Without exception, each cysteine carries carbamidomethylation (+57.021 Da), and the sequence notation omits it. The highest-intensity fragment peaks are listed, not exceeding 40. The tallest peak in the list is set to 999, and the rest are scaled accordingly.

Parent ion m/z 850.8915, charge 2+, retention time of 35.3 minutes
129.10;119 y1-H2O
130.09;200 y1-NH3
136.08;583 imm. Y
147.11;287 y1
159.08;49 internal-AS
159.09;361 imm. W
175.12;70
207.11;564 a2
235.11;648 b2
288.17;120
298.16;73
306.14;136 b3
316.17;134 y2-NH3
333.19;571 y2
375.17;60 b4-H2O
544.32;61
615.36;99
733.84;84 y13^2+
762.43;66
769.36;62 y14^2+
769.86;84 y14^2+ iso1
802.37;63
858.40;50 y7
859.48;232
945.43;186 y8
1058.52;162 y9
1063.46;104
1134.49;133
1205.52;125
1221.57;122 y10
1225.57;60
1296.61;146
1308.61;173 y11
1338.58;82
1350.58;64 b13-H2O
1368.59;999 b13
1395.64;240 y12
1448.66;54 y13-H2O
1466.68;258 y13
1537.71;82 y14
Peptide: YAASSYLSLTSSDWK and a sodium ion in place of a proton (+21.982 Da), position not fixed by the fragments
How sure: high
Next best: none found
Observed mass: 1699.768 Da

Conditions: Digested with trypsin. The instrument used was Q Exactive.